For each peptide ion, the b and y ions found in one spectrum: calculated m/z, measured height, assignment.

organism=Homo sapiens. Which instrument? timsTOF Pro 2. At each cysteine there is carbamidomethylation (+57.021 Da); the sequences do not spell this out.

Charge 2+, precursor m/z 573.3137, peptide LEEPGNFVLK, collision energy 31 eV
243.134 36 b2
260.197 21 y2
359.265 22 y3
372.177 15 b3
506.334 25 y4
620.377 20 y5
677.398 13 y6
774.451 100 y7
787.362 27 b7
903.493 18 y8
999.515 26 b9
1032.536 35 y9

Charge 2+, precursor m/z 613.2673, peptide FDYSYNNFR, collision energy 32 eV
426.166 30 b3
513.198 100 b4
550.273 56 y4
713.337 54 y5
790.304 40 b6
800.369 52 y6
963.432 55 y7
1078.459 25 y8

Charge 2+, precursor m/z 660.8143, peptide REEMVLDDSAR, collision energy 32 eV
333.188 71 y3
448.215 100 y4
645.302 43 b5
758.387 22 b6
775.394 25 y7
873.413 33 b7
906.435 47 y8
988.440 47 b8
1035.478 32 y9
1146.510 19 b10
1164.520 34 y10

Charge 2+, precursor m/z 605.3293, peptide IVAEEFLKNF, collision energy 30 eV
280.129 35 y2
284.197 56 b3
408.224 21 y3
413.239 31 b4
521.308 34 y4
542.282 29 b5
668.377 26 y5
689.350 55 b6
797.419 36 y6
802.435 20 b7
926.462 19 y7
930.529 20 b8
997.499 100 y8
1096.567 50 y9

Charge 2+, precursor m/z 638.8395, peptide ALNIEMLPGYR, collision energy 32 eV
299.171 21 b3
395.204 16 y3
412.255 18 b4
492.257 100 y4
541.298 16 b5
605.341 54 y5
672.339 7 b6
736.381 90 y6
785.423 24 b7
865.424 97 y7
978.508 22 y8
1092.551 23 y9
1205.635 3 y10

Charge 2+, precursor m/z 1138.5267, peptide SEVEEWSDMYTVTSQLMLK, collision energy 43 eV
391.237 39 y3
445.193 24 b4
574.235 32 b5
632.380 7 y5
719.412 32 y6
760.315 100 b6
820.460 64 y7
847.347 14 b7
919.528 20 y8
962.374 33 b8
1020.576 32 y9
1093.414 18 b9
1183.639 33 y10
1429.707 18 y12
1516.739 45 y13

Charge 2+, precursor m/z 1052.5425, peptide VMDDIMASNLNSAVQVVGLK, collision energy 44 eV
574.254 100 b5
643.414 49 y6
1241.721 86 y12
1328.753 51 y13
1461.671 37 b14